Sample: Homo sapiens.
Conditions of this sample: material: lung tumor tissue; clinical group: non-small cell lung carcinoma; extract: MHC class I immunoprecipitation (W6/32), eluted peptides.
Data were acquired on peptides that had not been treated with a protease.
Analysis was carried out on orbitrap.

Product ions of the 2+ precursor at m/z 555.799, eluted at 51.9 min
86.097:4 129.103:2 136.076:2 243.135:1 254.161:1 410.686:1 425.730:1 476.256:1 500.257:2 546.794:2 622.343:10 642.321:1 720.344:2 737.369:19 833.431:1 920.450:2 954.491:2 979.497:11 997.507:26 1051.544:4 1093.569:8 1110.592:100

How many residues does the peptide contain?
The peptide is 9 residues long.

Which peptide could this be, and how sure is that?
RPRPDDLEI
Chance of being right: 0.99

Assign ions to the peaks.
- 86.10: L/I immonium
- 243.14: y2-H2O
- 254.16: b2
- 425.73: b7++
- 546.79: precursor-H2O++
- 622.34: b5
- 720.34: b6-NH3
- 737.37: b6
- 833.43: b7-NH3
- 954.49: y8
- 979.50: b8
- 1110.59: precursor